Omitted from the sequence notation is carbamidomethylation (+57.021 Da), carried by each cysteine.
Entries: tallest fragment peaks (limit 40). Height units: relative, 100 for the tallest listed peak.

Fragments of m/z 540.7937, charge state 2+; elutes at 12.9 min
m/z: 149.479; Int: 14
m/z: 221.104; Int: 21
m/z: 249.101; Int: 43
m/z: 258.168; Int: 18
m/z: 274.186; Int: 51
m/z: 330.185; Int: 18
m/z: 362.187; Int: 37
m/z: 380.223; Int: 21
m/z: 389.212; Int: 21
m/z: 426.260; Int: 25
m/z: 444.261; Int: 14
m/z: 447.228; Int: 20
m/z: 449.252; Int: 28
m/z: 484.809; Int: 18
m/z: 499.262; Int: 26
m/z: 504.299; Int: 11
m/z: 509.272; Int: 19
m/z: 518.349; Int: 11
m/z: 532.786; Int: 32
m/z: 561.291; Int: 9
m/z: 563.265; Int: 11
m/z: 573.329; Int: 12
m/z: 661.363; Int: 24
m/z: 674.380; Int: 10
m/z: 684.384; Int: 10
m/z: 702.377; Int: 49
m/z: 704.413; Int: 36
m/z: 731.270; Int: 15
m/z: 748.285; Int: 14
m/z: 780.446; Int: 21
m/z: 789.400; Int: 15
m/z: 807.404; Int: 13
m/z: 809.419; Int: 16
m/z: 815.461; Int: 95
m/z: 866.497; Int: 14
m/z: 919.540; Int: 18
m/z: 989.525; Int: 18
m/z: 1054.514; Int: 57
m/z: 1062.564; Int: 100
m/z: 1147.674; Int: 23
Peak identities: y2+ = 274.19, y3+ = 389.21, y5+ = 573.33, y6+ = 702.38, y7+ = 815.46, b7+ = 807.40, b2-NH3+ = 249.10, b3-NH3+ = 362.19
Sequence: QHIEAIDVR (prob. 0.99)
Modified residues: none | Share of listed intensity explained: 31% | Bonds covered: 5 of 8 | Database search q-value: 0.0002 | From protein: Apolipoprotein B-100 (APOB, P04114) | Taxon: Homo sapiens | Observed mass: 1079.573 Da | Stretches of unproven order: Q1-H2, A5-I6, V8-R9

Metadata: Origin (species): Homo sapiens. Peptides were generated by digestion with trypsin. These spectra were measured on maXis.